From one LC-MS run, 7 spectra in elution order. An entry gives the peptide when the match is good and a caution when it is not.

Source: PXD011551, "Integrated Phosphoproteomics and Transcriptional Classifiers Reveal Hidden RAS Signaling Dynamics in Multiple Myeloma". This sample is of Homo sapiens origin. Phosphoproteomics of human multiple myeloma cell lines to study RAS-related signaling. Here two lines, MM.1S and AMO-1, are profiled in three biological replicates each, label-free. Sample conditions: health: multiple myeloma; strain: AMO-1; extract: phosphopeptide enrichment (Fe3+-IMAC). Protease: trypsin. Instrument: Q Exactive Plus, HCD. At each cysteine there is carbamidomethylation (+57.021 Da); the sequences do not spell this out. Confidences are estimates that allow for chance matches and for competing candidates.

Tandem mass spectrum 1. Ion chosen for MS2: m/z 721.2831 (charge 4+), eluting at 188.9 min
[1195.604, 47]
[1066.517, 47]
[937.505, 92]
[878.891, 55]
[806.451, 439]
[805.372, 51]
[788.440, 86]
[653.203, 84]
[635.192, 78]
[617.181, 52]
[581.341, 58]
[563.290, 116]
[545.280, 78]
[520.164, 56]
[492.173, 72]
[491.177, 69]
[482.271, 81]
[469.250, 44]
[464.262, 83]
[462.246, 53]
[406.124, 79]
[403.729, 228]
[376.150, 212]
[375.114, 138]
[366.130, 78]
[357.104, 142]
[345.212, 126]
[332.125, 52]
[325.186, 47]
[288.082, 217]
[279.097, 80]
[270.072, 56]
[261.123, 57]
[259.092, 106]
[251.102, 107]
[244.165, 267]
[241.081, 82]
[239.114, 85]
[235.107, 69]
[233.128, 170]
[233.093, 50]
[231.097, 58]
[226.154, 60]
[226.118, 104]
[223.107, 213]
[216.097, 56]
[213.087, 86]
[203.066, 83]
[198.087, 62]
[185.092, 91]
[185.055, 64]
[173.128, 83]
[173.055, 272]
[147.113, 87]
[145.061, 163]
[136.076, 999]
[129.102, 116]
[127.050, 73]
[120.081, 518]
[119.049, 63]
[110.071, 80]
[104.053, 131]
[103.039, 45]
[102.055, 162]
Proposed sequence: DGDSYDPYDFS(ph)DTEEEMPQVHTPK
Estimated probability: 0.70
Alternatives: DGDSYDPYDFSDT(ph)EEEMPQVHTPK 0.25
Too few site-determining ions to place the modification firmly.
Protein match: DNA replication licensing factor MCM3 (MCM3, P25205)
Fragment matches (first sequence):
[1195.604, 47] = ?
[1066.517, 47] = ?
[937.505, 92] = ?
[878.891, 55] = y15-H3PO4++
[806.451, 439] = y7
[805.372, 51] = ?
[788.440, 86] = y7-H2O
[653.203, 84] = b6
[635.192, 78] = b6-H2O
[617.181, 52] = ?
[581.341, 58] = y5
[563.290, 116] = internal-PQVHT
[545.280, 78] = ?
[520.164, 56] = b5-H2O
[492.173, 72] = ?
[491.177, 69] = internal-DPYD
[482.271, 81] = y4
[469.250, 44] = y8++
[464.262, 83] = y4-H2O
[462.246, 53] = internal-PQVH
[406.124, 79] = ?
[403.729, 228] = y7++
[376.150, 212] = internal-YDP
[375.114, 138] = b4
[366.130, 78] = internal-DSY
[357.104, 142] = b4-H2O
[345.212, 126] = y3
[332.125, 52] = ?
[325.186, 47] = internal-PQV
[288.082, 217] = b3
[279.097, 80] = internal-YD
[270.072, 56] = b3-H2O
[261.123, 57] = internal-PY
[259.092, 106] = internal-EE
[251.102, 107] = internal-SY
[244.165, 267] = y2
[241.081, 82] = internal-EE-H2O
[239.114, 85] = internal-HT
[235.107, 69] = ?
[233.128, 170] = y4-NH3++
[233.093, 50] = internal-SY-H2O
[231.097, 58] = internal-TE
[226.154, 60] = y2-H2O
[226.118, 104] = internal-PQ
[223.107, 213] = internal-SY-CO
[216.097, 56] = ?
[213.087, 86] = internal-DP
[203.066, 83] = internal-DS
[198.087, 62] = ?
[185.092, 91] = internal-DP-CO
[185.055, 64] = internal-DS-H2O
[173.128, 83] = ?
[173.055, 272] = b2
[147.113, 87] = y1
[145.061, 163] = a2
[136.076, 999] = imm. Y
[129.102, 116] = y1-H2O
[127.050, 73] = ?
[120.081, 518] = imm. F
[119.049, 63] = ?
[110.071, 80] = imm. H
[104.053, 131] = imm. M
[103.039, 45] = ?
[102.055, 162] = imm. E

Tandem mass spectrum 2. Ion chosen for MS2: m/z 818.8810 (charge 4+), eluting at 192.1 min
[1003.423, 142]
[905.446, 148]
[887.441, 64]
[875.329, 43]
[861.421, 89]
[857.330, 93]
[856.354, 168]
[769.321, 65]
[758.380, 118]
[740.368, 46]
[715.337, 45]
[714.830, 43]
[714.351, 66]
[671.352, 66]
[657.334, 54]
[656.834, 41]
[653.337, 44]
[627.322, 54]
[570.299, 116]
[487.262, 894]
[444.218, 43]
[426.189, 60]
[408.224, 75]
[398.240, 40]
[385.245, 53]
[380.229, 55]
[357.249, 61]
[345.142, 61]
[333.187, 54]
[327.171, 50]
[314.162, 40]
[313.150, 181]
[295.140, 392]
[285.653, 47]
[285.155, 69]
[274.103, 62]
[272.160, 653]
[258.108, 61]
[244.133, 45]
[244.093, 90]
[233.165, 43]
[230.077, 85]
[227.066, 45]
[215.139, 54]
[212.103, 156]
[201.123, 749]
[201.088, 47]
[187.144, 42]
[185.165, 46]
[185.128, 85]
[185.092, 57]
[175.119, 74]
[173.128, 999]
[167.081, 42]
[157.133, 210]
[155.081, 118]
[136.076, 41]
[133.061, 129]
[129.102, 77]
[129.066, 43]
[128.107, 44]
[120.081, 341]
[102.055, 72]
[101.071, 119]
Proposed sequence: TVAISDAAQLPHDYCTTPGGTLFSTT(ph)PGGTR
Estimated probability: 0.85
Elemental formula: C137H215N38O51PS; Monoisotopic mass: 3271.4857 Da; Protein match: Eukaryotic translation initiation factor 4E-binding protein 2 (EIF4EBP2, Q13542); Order taken from the database: T1-V2, S5-T17, P18-L22, T25-T26, P27-G28, G29-T30
Fragment matches:
[1003.423, 142] = y9
[905.446, 148] = y9-H3PO4
[887.441, 64] = ?
[875.329, 43] = ?
[861.421, 89] = ?
[857.330, 93] = ?
[856.354, 168] = y8
[769.321, 65] = y7
[758.380, 118] = y8-H3PO4
[740.368, 46] = ?
[715.337, 45] = y14++ M+1
[714.830, 43] = y14++
[714.351, 66] = ?
[671.352, 66] = y7-H3PO4
[657.334, 54] = ?
[656.834, 41] = ?
[653.337, 44] = ?
[627.322, 54] = ?
[570.299, 116] = y6-H3PO4
[487.262, 894] = y5
[444.218, 43] = ?
[426.189, 60] = ?
[408.224, 75] = ?
[398.240, 40] = ?
[385.245, 53] = b4
[380.229, 55] = ?
[357.249, 61] = a4
[345.142, 61] = internal-SDAA
[333.187, 54] = y3
[327.171, 50] = ?
[314.162, 40] = ?
[313.150, 181] = internal-TPGG
[295.140, 392] = ?
[285.653, 47] = y6-H3PO4++
[285.155, 69] = ?
[274.103, 62] = internal-SDA
[272.160, 653] = b3
[258.108, 61] = internal-DAA
[244.133, 45] = y5++
[244.093, 90] = ?
[233.165, 43] = ?
[230.077, 85] = ?
[227.066, 45] = ?
[215.139, 54] = internal-TL
[212.103, 156] = internal-PGG
[201.123, 749] = b2
[201.088, 47] = ?
[187.144, 42] = internal-TL-CO
[185.165, 46] = ?
[185.128, 85] = internal-AI
[185.092, 57] = ?
[175.119, 74] = y1
[173.128, 999] = a2
[167.081, 42] = ?
[157.133, 210] = internal-AI-CO
[155.081, 118] = internal-PG
[136.076, 41] = imm. Y
[133.061, 129] = ?
[129.102, 77] = ?
[129.066, 43] = ?
[128.107, 44] = ?
[120.081, 341] = imm. F
[102.055, 72] = ?
[101.071, 119] = imm. Q

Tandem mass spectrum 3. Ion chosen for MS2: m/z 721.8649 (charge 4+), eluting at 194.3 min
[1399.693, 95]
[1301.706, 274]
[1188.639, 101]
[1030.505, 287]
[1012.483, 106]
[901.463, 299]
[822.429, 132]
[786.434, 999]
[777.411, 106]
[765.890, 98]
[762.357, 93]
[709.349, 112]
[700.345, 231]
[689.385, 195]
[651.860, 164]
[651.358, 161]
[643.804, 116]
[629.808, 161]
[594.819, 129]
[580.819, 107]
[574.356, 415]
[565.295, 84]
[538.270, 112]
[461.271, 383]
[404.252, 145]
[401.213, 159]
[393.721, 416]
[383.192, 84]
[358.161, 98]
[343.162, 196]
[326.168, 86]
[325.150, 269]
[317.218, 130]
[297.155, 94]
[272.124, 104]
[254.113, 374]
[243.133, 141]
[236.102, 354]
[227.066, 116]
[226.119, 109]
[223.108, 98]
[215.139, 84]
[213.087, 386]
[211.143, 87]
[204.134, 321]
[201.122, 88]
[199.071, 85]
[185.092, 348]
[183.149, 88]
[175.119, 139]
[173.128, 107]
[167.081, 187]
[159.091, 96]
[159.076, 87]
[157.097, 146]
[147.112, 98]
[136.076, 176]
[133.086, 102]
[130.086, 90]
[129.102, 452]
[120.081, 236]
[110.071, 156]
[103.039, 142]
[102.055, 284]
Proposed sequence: KKYDLES(ph)ASAILPSSAIEDPDLGSLGK
Estimated probability: 0.55
Alternatives: KKYDLESAS(ph)AILPSSAIEDPDLGSLGK 0.45
Too few site-determining ions to place the modification firmly.
Protein match: Rab11 family-interacting protein 5 (RAB11FIP5, Q9BXF6)
Fragment matches (first sequence):
[1399.693, 95] = b12
[1301.706, 274] = b12-H3PO4
[1188.639, 101] = ?
[1030.505, 287] = y10
[1012.483, 106] = ?
[901.463, 299] = y9
[822.429, 132] = b16-H3PO4++
[786.434, 999] = y8
[777.411, 106] = b6
[765.890, 98] = ?
[762.357, 93] = ?
[709.349, 112] = ?
[700.345, 231] = b12++
[689.385, 195] = y7
[651.860, 164] = b12-H3PO4++ M+1
[651.358, 161] = b12-H3PO4++
[643.804, 116] = b11++
[629.808, 161] = ?
[594.819, 129] = b11-H3PO4++
[580.819, 107] = ?
[574.356, 415] = y6
[565.295, 84] = ?
[538.270, 112] = b10-H3PO4++
[461.271, 383] = y5
[404.252, 145] = y4
[401.213, 159] = ?
[393.721, 416] = y8++
[383.192, 84] = internal-PDLG
[358.161, 98] = internal-DLE
[343.162, 196] = internal-PSSA
[326.168, 86] = internal-PDL
[325.150, 269] = ?
[317.218, 130] = y3
[297.155, 94] = ?
[272.124, 104] = internal-PSS
[254.113, 374] = internal-PSS-H2O
[243.133, 141] = internal-LE
[236.102, 354] = ?
[227.066, 116] = ?
[226.119, 109] = ?
[223.108, 98] = ?
[215.139, 84] = internal-LE-CO
[213.087, 386] = internal-DP
[211.143, 87] = internal-LP
[204.134, 321] = y2
[201.122, 88] = internal-SL
[199.071, 85] = ?
[185.092, 348] = internal-PS
[183.149, 88] = internal-LP-CO
[175.119, 139] = ?
[173.128, 107] = internal-SL-CO
[167.081, 187] = internal-PS-H2O
[159.091, 96] = ?
[159.076, 87] = internal-AS
[157.097, 146] = internal-PS-CO
[147.112, 98] = y1
[136.076, 176] = imm. Y
[133.086, 102] = ?
[130.086, 90] = y1-NH3
[129.102, 452] = b2++
[120.081, 236] = ?
[110.071, 156] = ?
[103.039, 142] = ?
[102.055, 284] = imm. E

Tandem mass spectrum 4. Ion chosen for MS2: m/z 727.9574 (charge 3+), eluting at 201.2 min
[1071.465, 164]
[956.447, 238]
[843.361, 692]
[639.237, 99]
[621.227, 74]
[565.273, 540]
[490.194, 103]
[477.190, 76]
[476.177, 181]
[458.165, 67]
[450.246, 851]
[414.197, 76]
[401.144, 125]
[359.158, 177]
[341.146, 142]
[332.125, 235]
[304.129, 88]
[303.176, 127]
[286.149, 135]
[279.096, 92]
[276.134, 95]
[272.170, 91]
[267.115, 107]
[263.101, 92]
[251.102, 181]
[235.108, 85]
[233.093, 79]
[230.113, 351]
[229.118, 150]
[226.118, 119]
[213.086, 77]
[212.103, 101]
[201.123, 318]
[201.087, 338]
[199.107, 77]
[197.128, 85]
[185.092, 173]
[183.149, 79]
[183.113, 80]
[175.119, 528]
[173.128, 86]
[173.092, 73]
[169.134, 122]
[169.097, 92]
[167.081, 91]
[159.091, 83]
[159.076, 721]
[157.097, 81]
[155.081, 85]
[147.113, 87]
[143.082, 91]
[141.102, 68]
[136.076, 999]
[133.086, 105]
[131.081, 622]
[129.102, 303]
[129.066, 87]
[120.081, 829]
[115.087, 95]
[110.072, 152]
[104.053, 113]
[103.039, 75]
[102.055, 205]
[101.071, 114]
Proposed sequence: SAAEMYGS(ph)SFDLDYDFQR
Estimated probability: 0.50
Alternatives: SAAEMYGSS(ph)FDLDYDFQR 0.45; SAAEMY(ph)GSSFDLDYDFQR 0.05
Too few site-determining ions to place the modification firmly.
Protein match: Isoform C1 of Heterogeneous nuclear ribonucleoproteins C1/C2 (HNRNPC, P07910-2)
Fragment matches (first sequence):
[1071.465, 164] = y8
[956.447, 238] = y7
[843.361, 692] = y6
[639.237, 99] = ?
[621.227, 74] = ?
[565.273, 540] = y4
[490.194, 103] = b5
[477.190, 76] = ?
[476.177, 181] = ?
[458.165, 67] = ?
[450.246, 851] = y3
[414.197, 76] = ?
[401.144, 125] = ?
[359.158, 177] = b4
[341.146, 142] = b4-H2O
[332.125, 235] = internal-AEM
[304.129, 88] = ?
[303.176, 127] = y2
[286.149, 135] = y2-NH3
[279.096, 92] = internal-DY
[276.134, 95] = internal-FQ
[272.170, 91] = ?
[267.115, 107] = ?
[263.101, 92] = internal-FD
[251.102, 181] = internal-DY-CO
[235.108, 85] = internal-SF
[233.093, 79] = ?
[230.113, 351] = b3
[229.118, 150] = internal-DL
[226.118, 119] = ?
[213.086, 77] = ?
[212.103, 101] = b3-H2O
[201.123, 318] = internal-DL-CO
[201.087, 338] = internal-AE
[199.107, 77] = ?
[197.128, 85] = ?
[185.092, 173] = ?
[183.149, 79] = ?
[183.113, 80] = ?
[175.119, 528] = y1
[173.128, 86] = ?
[173.092, 73] = internal-AE-CO
[169.134, 122] = ?
[169.097, 92] = ?
[167.081, 91] = ?
[159.091, 83] = ?
[159.076, 721] = b2
[157.097, 81] = ?
[155.081, 85] = ?
[147.113, 87] = ?
[143.082, 91] = internal-AA
[141.102, 68] = ?
[136.076, 999] = imm. Y
[133.086, 105] = ?
[131.081, 622] = a2
[129.102, 303] = ?
[129.066, 87] = ?
[120.081, 829] = imm. F
[115.087, 95] = internal-AA-CO
[110.072, 152] = ?
[104.053, 113] = imm. M
[103.039, 75] = ?
[102.055, 205] = imm. E
[101.071, 114] = imm. Q

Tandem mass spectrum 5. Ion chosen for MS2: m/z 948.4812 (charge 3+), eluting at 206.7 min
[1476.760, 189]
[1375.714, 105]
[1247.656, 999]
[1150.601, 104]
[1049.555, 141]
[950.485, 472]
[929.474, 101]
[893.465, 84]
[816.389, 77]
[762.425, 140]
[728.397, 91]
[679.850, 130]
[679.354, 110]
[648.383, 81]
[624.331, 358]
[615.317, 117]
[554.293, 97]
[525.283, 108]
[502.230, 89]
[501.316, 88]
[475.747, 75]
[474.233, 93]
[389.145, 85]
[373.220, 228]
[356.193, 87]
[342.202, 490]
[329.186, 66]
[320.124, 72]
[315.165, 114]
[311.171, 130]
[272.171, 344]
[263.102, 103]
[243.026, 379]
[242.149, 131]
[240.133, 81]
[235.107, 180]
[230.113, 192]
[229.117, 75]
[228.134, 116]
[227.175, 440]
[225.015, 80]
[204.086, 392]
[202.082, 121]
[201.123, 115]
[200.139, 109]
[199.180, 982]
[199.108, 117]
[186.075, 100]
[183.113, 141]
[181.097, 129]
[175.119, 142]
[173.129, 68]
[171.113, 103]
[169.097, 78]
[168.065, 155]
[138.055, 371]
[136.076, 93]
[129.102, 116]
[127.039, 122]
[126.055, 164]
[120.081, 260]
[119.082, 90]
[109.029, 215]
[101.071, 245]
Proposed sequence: LLDFGS(ph)LSNLQVTQPTVGMNFKTPR
Estimated probability: 0.55
Alternatives: LLDFGSLS(ph)NLQVTQPTVGMNFKTPR 0.45
Too few site-determining ions to place the modification firmly.
Protein match: Small ribosomal subunit protein eS17 (RPS17, P08708)
Fragment matches (first sequence):
[1476.760, 189] = y13
[1375.714, 105] = y12
[1247.656, 999] = y11
[1150.601, 104] = y10
[1049.555, 141] = y9
[950.485, 472] = y8
[929.474, 101] = b9-H3PO4
[893.465, 84] = y7
[816.389, 77] = ?
[762.425, 140] = y6
[728.397, 91] = b7-H3PO4
[679.850, 130] = y12-NH3++
[679.354, 110] = y12-H2O++
[648.383, 81] = y5
[624.331, 358] = y11++
[615.317, 117] = b6-H3PO4
[554.293, 97] = ?
[525.283, 108] = y9++
[502.230, 89] = ?
[501.316, 88] = y4
[475.747, 75] = y8++
[474.233, 93] = ?
[389.145, 85] = ?
[373.220, 228] = y3
[356.193, 87] = y3-NH3
[342.202, 490] = b3
[329.186, 66] = ?
[320.124, 72] = internal-DFG
[315.165, 114] = internal-LSN
[311.171, 130] = ?
[272.171, 344] = y2
[263.102, 103] = internal-DF
[243.026, 379] = ?
[242.149, 131] = internal-LQ
[240.133, 81] = ?
[235.107, 180] = internal-DF-CO
[230.113, 192] = internal-TQ
[229.117, 75] = internal-LD
[228.134, 116] = internal-NL
[227.175, 440] = b2
[225.015, 80] = ?
[204.086, 392] = ?
[202.082, 121] = internal-SN
[201.123, 115] = internal-LS
[200.139, 109] = internal-NL-CO
[199.180, 982] = a2
[199.108, 117] = internal-PT
[186.075, 100] = ?
[183.113, 141] = internal-LS-H2O
[181.097, 129] = internal-PT-H2O
[175.119, 142] = y1
[173.129, 68] = internal-LS-CO
[171.113, 103] = internal-PT-CO
[169.097, 78] = ?
[168.065, 155] = ?
[138.055, 371] = ?
[136.076, 93] = ?
[129.102, 116] = ?
[127.039, 122] = ?
[126.055, 164] = ?
[120.081, 260] = imm. F
[119.082, 90] = ?
[109.029, 215] = ?
[101.071, 245] = imm. Q

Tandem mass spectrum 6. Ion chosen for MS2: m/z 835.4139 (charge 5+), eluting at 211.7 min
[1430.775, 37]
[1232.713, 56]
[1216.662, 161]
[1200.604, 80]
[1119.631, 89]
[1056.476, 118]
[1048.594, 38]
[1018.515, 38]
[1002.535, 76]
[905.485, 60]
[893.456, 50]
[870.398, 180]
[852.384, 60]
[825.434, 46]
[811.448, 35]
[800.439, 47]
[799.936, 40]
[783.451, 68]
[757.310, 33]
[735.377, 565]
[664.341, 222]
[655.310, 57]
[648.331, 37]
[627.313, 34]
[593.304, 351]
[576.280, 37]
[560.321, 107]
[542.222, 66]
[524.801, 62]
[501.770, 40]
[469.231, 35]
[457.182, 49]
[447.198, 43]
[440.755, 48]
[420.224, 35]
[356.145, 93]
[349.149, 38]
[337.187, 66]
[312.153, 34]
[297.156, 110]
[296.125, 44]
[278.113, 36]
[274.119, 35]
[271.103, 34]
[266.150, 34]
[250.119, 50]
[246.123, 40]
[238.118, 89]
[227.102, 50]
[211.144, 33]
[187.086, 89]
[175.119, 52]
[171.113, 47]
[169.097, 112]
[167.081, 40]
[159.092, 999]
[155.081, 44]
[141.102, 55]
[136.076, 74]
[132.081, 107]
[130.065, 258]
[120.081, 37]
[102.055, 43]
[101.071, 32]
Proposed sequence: LPEEWSQWLGGSSWPGYVRPLPPAAIES(ph)PAVAAPAYSR
Estimated probability: 0.90
Elemental formula: C191H279N48O56P; Monoisotopic mass: 4172.0197 Da; Protein match: Heat shock protein beta-1 (HSPB1, P04792); Order taken from the database: L1-P2, S6-Q7, L9-S28, A30-V31, P34-S37
Fragment matches:
[1430.775, 37] = ?
[1232.713, 56] = ?
[1216.662, 161] = y24-H3PO4++
[1200.604, 80] = y12-H3PO4
[1119.631, 89] = ?
[1056.476, 118] = b8
[1048.594, 38] = ?
[1018.515, 38] = ?
[1002.535, 76] = y10
[905.485, 60] = y9
[893.456, 50] = ?
[870.398, 180] = b7
[852.384, 60] = b7-H2O
[825.434, 46] = y17-H3PO4++
[811.448, 35] = ?
[800.439, 47] = ?
[799.936, 40] = ?
[783.451, 68] = ?
[757.310, 33] = internal-PEEWSQ
[735.377, 565] = y7
[664.341, 222] = y6
[655.310, 57] = b5
[648.331, 37] = ?
[627.313, 34] = a5
[593.304, 351] = y5
[576.280, 37] = y5-NH3
[560.321, 107] = ?
[542.222, 66] = internal-PEEW
[524.801, 62] = ?
[501.770, 40] = y10++
[469.231, 35] = b4
[457.182, 49] = ?
[447.198, 43] = ?
[440.755, 48] = ?
[420.224, 35] = ?
[356.145, 93] = internal-PEE
[349.149, 38] = ?
[337.187, 66] = internal-PPAA
[312.153, 34] = ?
[297.156, 110] = y5++
[296.125, 44] = ?
[278.113, 36] = ?
[274.119, 35] = internal-WS
[271.103, 34] = ?
[266.150, 34] = internal-PPA
[250.119, 50] = ?
[246.123, 40] = internal-WS-CO
[238.118, 89] = ?
[227.102, 50] = internal-PE
[211.144, 33] = b2
[187.086, 89] = ?
[175.119, 52] = y1
[171.113, 47] = internal-LG
[169.097, 112] = internal-PA
[167.081, 40] = ?
[159.092, 999] = imm. W
[155.081, 44] = internal-PG
[141.102, 55] = internal-PA-CO
[136.076, 74] = imm. Y
[132.081, 107] = ?
[130.065, 258] = ?
[120.081, 37] = ?
[102.055, 43] = imm. E
[101.071, 32] = imm. Q

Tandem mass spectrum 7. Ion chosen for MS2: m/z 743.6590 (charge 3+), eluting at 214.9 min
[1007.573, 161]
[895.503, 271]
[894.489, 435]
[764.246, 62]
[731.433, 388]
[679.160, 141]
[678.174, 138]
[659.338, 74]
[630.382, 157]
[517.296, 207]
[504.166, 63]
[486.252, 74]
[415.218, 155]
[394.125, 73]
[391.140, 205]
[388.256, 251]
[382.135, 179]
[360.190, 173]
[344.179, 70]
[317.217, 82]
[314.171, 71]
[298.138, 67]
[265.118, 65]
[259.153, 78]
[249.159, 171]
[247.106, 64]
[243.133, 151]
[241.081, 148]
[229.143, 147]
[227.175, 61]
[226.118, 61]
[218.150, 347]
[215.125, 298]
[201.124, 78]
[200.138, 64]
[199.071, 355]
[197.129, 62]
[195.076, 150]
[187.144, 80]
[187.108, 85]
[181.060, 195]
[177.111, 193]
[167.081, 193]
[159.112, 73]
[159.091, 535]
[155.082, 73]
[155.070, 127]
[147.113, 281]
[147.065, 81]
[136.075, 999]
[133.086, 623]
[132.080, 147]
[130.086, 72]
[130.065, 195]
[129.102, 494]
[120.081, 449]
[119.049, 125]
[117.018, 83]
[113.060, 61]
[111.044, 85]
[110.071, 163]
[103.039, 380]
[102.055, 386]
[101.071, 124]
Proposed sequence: QSSES(ph)DIES(ph)VIYTIEAVAK
Estimated probability: 0.35
Alternatives: QSS(ph)ESDIES(ph)VIYTIEAVAK 0.30; QSS(ph)ES(ph)DIESVIYTIEAVAK 0.15; QS(ph)SESDIES(ph)VIYTIEAVAK 0.10
Too few site-determining ions to place the modification firmly.
Protein match: HMG box transcription factor BBX (BBX, Q8WY36)
Fragment matches (first sequence):
[1007.573, 161] = y9
[895.503, 271] = ?
[894.489, 435] = y8
[764.246, 62] = ?
[731.433, 388] = y7
[679.160, 141] = ?
[678.174, 138] = ?
[659.338, 74] = ?
[630.382, 157] = y6
[517.296, 207] = y5
[504.166, 63] = ?
[486.252, 74] = ?
[415.218, 155] = internal-TIEA
[394.125, 73] = ?
[391.140, 205] = ?
[388.256, 251] = y4
[382.135, 179] = ?
[360.190, 173] = ?
[344.179, 70] = internal-TIE
[317.217, 82] = y3
[314.171, 71] = internal-IEA
[298.138, 67] = ?
[265.118, 65] = ?
[259.153, 78] = y5++
[249.159, 171] = ?
[247.106, 64] = ?
[243.133, 151] = ?
[241.081, 148] = ?
[229.143, 147] = ?
[227.175, 61] = ?
[226.118, 61] = ?
[218.150, 347] = y2
[215.125, 298] = ?
[201.124, 78] = y2-NH3
[200.138, 64] = y2-H2O
[199.071, 355] = b2-NH3
[197.129, 62] = ?
[195.076, 150] = ?
[187.144, 80] = ?
[187.108, 85] = ?
[181.060, 195] = ?
[177.111, 193] = ?
[167.081, 193] = ?
[159.112, 73] = y3++
[159.091, 535] = ?
[155.082, 73] = ?
[155.070, 127] = ?
[147.113, 281] = y1
[147.065, 81] = ?
[136.075, 999] = imm. Y
[133.086, 623] = ?
[132.080, 147] = ?
[130.086, 72] = y1-NH3
[130.065, 195] = ?
[129.102, 494] = y1-H2O
[120.081, 449] = ?
[119.049, 125] = ?
[117.018, 83] = ?
[113.060, 61] = ?
[111.044, 85] = ?
[110.071, 163] = ?
[103.039, 380] = ?
[102.055, 386] = imm. E
[101.071, 124] = a1